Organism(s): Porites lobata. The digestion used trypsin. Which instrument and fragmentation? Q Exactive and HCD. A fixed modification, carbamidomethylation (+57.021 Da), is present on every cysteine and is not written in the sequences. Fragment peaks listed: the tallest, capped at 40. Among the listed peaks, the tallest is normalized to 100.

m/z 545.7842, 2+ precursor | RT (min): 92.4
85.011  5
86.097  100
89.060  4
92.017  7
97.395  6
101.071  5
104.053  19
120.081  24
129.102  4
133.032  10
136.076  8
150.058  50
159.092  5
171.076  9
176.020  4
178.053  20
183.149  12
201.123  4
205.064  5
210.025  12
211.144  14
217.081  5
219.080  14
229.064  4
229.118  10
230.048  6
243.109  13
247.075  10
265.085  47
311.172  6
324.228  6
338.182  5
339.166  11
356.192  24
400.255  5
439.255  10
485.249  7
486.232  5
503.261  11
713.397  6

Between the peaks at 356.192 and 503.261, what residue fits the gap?
Spacing 147.069 -> phenylalanine (F), residue mass 147.068.

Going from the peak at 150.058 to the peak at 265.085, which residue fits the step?
Peak-to-peak difference 115.027; matches aspartate (D), residue mass 115.027.

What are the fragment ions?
{"Imm-L/I": 86.097, "a1": 101.071, "Imm-M": 104.053, "Imm-F": 120.081, "y1": 150.058, "int PL-CO": 183.149, "int ID-CO": 201.123, "int PL": 211.144, "int ID": 229.118, "b2": 243.109, "y2-H2O": 247.075, "y2": 265.085, "int PLI": 324.228, "b3-H2O": 338.182, "b3-NH3": 339.166, "b3": 356.192, "int PLID": 439.255, "b4-H2O": 485.249, "b4-NH3": 486.232, "b4": 503.261, "b6": 713.397}

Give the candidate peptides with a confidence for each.
QNLFPLIDM
Posterior probability: 99%

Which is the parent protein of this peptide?
aspartate transaminase (PLOB_00016960, A0ABN8R983), residues 216 to 224.

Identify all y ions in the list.
y1 and y2.

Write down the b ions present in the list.
b2, b3, b4 and b6.